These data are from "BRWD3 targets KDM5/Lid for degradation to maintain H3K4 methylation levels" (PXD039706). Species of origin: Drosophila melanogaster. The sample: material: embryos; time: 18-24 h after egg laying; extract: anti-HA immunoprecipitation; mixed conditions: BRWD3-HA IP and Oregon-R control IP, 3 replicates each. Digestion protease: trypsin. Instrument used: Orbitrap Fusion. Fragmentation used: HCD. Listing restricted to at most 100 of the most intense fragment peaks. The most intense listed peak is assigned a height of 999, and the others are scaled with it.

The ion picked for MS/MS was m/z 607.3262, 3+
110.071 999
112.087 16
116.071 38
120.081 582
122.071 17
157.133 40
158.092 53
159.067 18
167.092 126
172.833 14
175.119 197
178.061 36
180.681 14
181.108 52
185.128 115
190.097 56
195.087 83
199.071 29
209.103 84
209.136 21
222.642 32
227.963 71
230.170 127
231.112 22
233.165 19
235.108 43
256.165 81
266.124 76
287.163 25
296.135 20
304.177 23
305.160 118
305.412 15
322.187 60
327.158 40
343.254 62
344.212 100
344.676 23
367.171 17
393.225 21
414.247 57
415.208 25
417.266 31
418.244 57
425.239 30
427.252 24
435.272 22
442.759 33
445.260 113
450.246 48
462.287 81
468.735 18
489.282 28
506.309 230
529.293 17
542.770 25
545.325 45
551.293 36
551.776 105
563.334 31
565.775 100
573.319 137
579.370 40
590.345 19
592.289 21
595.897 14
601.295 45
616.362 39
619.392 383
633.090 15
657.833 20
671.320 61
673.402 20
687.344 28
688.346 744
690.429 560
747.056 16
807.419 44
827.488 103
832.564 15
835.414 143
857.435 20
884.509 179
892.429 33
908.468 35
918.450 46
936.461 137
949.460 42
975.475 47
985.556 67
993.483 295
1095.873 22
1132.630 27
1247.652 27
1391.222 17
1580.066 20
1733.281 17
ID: (tmt)-NTQDFTGHALALFR
Confidence in the match: 99%
Modifications: a TMT 6/10/11-plex tag on the N-terminus | Calculated mass: 1818.9580 Da | Mass error: -0.7 ppm | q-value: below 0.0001 | From protein: Rab GDP dissociation inhibitor (Gdi, Q24349) | Residues the ladder does not order: none
Ion assignments: 110.07 H immonium, 112.09 R-NH3 immonium, 120.08 F immonium, 157.13 internal AL-CO, 158.09 y_1-NH3, 167.09 internal GH-CO, 175.12 y_1, 181.11 internal HA-CO, 185.13 internal AL, 195.09 internal GH, 209.10 internal HA, 230.17 whole tag, 256.17 internal ALA, 266.12 internal GHA, 296.14 internal TGH, 304.18 y_2-H2O, 305.16 y_2-NH3, 322.19 y_2, 344.21 b_1, 367.17 internal TGHA, 393.23 internal HALA, 414.25 y_7++, 417.27 a_2, 418.24 y_3-NH3, 427.25 b_2-H2O, 435.27 y_3, 442.76 y_8++, 445.26 b_2, 489.28 y_4-NH3, 506.31 y_4, 545.33 a_3, 565.78 b_8++, 573.32 b_3, 592.29 b_9-H2O++, 601.30 b_9++, 619.39 y_5, 657.83 b_10++, 671.32 b_4-NH3, 673.40 y_6-NH3, 688.35 b_4, 690.43 y_6, 807.42 a_5, 827.49 y_7, 835.41 b_5, 884.51 y_8, 908.47 a_6, 918.45 b_6-H2O, 936.46 b_6, 975.48 b_7-H2O, 985.56 y_9, 993.48 b_7, 1132.63 y_10, 1247.65 y_11